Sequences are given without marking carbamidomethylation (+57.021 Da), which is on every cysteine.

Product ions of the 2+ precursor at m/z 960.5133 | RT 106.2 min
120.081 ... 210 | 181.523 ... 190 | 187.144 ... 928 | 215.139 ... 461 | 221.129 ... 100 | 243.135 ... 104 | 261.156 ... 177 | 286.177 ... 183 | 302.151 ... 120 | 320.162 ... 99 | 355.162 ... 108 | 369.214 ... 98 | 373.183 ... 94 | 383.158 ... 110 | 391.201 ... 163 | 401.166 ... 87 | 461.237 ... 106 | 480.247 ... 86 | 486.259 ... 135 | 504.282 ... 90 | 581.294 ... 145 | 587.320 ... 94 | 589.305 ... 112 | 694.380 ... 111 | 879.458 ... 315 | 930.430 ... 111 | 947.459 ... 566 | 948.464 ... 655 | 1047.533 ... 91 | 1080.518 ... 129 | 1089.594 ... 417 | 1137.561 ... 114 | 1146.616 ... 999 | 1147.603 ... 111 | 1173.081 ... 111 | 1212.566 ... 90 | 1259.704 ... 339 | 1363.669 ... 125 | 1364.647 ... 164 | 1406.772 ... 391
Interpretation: IEN(deam)GVFLGPIGQLTFEGK (prob. 90%)
Theoretical neutral mass: 1919.0040 Da; Precursor mass error: +4.2 ppm; Matched intensity: 41%; From protein: Uncharacterized protein (KIW84_070139, A0A9D4ZU21); Organism: Pisum sativum; Precursor neutral mass: 1919.012 Da; Order taken from the database: I1-E2, N3-V5, P9-I10, G11-Q12, F15-K18
Fragment matches:
  120.081 imm(F)
  215.139 a2+
  243.135 b2+
  401.166 internal-EN(deam)GV
  480.247 y4+
  581.294 y5+
  694.380 y6+
  879.458 y8+
  1089.594 y10+
  1146.616 y11+
  1259.704 y12+
  1406.772 y13+

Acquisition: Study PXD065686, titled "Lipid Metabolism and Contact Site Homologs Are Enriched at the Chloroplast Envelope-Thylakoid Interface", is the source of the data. The sample material stems from Lathyrus oleraceus. Recorded for this sample: material: chloroplast membrane fraction; extract: sucrose gradient membrane fraction, in-gel tryptic digest. Proteolytic enzyme: trypsin. The instrument in this experiment was Orbitrap Eclipse.